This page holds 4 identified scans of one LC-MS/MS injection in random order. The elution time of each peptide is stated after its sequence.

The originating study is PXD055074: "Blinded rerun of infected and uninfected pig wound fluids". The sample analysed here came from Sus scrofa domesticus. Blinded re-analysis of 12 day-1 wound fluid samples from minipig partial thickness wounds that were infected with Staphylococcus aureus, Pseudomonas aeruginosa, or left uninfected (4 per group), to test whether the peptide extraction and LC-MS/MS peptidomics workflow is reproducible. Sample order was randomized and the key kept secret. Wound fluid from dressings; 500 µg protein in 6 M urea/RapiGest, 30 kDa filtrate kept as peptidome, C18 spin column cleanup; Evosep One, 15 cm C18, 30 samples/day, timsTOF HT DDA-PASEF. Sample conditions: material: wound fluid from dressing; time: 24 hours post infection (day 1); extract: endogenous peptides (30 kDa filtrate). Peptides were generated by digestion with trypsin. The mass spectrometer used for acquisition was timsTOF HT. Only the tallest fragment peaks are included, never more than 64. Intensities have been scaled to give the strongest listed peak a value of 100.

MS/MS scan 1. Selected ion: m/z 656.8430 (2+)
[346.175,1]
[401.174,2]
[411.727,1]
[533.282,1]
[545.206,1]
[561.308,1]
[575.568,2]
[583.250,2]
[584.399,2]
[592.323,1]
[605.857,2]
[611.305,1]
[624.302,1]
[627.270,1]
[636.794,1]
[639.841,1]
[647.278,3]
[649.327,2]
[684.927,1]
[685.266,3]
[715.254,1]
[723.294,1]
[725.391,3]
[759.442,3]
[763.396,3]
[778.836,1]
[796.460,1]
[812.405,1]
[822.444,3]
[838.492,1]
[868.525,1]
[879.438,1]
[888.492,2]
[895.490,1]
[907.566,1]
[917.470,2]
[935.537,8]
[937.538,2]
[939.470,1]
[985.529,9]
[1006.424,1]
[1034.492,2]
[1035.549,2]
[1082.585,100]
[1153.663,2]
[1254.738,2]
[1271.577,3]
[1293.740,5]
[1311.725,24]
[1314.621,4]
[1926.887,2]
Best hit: ETPPEWKALLE - secure, 99%
Peak annotations: y9-NH3++ 533.28 | y10++ 592.32 | y6 759.44 | y7 888.49 | b8 939.47 | y8 985.53 | y9 1082.59
Eluted at 32.5 min

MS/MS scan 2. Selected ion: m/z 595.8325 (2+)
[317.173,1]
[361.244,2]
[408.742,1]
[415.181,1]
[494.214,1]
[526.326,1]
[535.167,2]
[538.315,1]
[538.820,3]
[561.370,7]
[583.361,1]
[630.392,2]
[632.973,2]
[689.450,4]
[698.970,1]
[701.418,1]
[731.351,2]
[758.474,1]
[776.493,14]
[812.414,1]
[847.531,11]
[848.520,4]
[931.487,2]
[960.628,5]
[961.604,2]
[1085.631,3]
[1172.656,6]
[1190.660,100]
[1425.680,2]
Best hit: DDLASKTVTLK - secure, 99%
Peak annotations: y3 361.24 | b4 415.18 | y10++ 538.32 | y5 561.37 | y6 689.45 | b7 731.35 | y7-H2O 758.47 | y7 776.49 | b8-H2O 812.41 | y8 847.53 | b9 931.49 | y9 960.63 | parent 1190.66
Eluted at 14.8 min

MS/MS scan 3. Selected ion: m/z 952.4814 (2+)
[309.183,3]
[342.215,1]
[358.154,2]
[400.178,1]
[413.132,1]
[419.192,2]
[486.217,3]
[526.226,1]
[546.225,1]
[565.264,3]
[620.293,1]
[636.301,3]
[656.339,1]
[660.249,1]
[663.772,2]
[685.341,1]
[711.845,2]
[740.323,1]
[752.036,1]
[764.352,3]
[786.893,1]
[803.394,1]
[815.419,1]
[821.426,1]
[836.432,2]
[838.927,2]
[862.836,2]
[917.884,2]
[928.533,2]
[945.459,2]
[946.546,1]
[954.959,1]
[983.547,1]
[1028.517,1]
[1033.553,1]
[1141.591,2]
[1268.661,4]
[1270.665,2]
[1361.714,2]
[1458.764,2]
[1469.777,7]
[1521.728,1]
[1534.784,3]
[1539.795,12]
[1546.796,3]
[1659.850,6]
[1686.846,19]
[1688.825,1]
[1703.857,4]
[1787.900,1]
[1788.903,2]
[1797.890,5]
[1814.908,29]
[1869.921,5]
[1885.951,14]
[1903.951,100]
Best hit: VEEQGSQLRLQAEAFQA - secure, 99%
Peak annotations: b3 358.15 | y4-NH3 419.19 | b4 486.22 | y5 565.26 | y6 636.30 | b7-H2O 740.32 | y7 764.35 | y9 1033.55 | b11 1268.66 | y12 1361.71 | b14 1539.80 | y14 1546.80 | b15 1686.85 | b16-NH3 1797.89 | b16 1814.91 | parent 1903.95
Eluted at 26.3 min

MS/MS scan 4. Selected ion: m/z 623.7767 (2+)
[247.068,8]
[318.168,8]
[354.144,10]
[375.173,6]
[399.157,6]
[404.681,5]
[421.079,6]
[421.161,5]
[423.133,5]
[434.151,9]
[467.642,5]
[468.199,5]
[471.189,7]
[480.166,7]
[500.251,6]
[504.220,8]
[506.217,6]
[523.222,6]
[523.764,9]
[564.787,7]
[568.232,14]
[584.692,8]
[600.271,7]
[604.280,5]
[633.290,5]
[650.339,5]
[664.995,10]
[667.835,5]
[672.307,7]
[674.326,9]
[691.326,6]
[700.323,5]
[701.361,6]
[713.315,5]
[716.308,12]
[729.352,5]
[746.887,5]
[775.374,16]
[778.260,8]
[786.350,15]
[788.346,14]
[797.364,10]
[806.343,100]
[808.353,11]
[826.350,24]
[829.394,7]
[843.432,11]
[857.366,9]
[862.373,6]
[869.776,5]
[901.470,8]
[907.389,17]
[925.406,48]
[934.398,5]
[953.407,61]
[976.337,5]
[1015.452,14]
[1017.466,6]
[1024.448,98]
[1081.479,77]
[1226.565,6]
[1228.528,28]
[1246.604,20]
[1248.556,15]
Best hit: THPGGPGSDFAGF - secure, 98%
Peak annotations: b4-H2O 375.17 | b10-H2O++ 468.20 | b7 604.28 | b8 691.33 | b9-H2O 788.35 | b9 806.34 | b10 953.41 | b11 1024.45 | b12 1081.48
Eluted at 24.2 min